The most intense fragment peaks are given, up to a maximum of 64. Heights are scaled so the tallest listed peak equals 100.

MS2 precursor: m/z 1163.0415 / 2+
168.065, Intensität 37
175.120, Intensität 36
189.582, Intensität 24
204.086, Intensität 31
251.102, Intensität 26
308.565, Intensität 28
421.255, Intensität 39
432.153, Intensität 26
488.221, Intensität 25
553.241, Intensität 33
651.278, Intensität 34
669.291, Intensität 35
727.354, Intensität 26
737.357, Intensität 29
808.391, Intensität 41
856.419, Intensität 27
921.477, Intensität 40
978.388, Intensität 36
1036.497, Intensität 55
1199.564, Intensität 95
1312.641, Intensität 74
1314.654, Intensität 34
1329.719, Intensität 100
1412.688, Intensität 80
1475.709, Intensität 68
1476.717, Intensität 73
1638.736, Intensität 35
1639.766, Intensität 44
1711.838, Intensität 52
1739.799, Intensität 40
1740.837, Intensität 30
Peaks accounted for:
y1+	175.120
y3+	421.255
y7+	808.391
y8+	921.477
y9+	1036.497
y10+	1199.564
y11+	1312.641
y12+	1475.709
y14+	1739.799
b2+	251.102
b6-H2O+	669.291
y12+ isotope	1476.717
Sequence: YSYTATYYIYDLSNGEFVR
Match probability: 99%
Not ruled out: none
Modified residues: none
Chemical formula: C109H149N23O34
Precursor mass error: +2.0 ppm
Matched intensity: 46%
Bonds covered: 10 of 18
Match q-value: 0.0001
Taxon: Homo sapiens
Measured neutral mass: 2324.068 Da
Order taken from the database: Y1-S2, Y3-A5, T6-Y7, S13-E16, F17-V18

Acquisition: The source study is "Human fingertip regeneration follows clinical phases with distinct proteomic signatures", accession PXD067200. This one is from Homo sapiens. Recorded for this sample: material: wound fluid; clinical group: fingertip amputation wound; treatment: silicone finger cap. Proteolysis was carried out with trypsin. Mass spectrometer used: Q Exactive HF.